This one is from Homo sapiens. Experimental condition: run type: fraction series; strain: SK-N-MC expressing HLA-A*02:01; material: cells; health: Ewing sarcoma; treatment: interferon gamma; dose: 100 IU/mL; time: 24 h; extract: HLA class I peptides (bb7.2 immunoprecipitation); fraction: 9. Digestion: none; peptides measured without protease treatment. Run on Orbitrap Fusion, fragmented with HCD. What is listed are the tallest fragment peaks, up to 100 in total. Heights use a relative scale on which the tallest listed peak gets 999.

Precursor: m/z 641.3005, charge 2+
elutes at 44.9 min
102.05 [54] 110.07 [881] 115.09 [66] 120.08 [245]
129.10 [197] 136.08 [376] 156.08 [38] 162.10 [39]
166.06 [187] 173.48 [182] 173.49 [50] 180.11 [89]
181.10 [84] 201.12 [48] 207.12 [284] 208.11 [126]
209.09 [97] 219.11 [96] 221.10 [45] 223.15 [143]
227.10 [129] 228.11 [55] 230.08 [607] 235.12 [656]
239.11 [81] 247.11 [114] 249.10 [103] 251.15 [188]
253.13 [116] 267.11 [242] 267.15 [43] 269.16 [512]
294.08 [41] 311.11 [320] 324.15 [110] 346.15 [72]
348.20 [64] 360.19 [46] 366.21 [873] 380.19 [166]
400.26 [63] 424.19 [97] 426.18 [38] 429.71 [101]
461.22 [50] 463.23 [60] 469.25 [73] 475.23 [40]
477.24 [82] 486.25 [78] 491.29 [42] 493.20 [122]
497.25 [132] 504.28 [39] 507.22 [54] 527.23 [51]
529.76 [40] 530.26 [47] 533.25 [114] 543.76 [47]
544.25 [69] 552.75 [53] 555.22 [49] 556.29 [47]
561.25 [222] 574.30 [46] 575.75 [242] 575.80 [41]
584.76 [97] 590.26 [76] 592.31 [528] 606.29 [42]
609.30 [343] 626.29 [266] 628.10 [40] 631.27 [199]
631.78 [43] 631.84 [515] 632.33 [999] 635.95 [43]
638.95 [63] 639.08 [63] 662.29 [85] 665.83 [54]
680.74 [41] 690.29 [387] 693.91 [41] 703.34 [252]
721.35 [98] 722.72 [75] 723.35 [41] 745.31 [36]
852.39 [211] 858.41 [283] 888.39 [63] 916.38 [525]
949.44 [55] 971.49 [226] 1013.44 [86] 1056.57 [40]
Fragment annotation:
- 102.05: imm E
- 110.07: imm H
- 136.08: imm Y
- 247.11: b2-CH4SO
- 251.15: y2-H2O
- 269.16: y2
- 311.11: b2
- 324.15: int. PEP
- 348.20: y3-H2O
- 360.19: b3-CH4SO
- 366.21: y3
- 380.19: int. IHE
- 424.19: b3
- 429.71: y7++
- 461.22: int. PEPH
- 477.24: y4-H2O
- 486.25: y8++
- 493.20: int. HEPE
- 497.25: b4-CH4SO
- 507.22: b8++
- 527.23: int. M(ox)IHE
- 533.25: a4
- 561.25: b4
- 574.30: y5-H2O
- 575.75: b9++
- 592.31: y5
- 609.30: prec-CH4SO++
- 626.29: b5-CH4SO
- 662.29: a5
- 690.29: b5
- 703.34: y6-H2O
- 721.35: y6
- 723.35: b6-CH4SO
- 852.39: b7-CH4SO
- 858.41: y7
- 888.39: a7
- 916.38: b7
- 949.44: b8-CH4SO
- 971.49: y8
- 1013.44: b8
Top candidate: YM(ox)IHEPEPHI [99%]
Calculated mass: 1280.5860 Da; Precursor mass error: +0.4 ppm; Backbone bonds with an ion: 7 of 9; Neutral mass: 1280.586 Da; Residues the ladder does not order: Y1-M2, P6-E7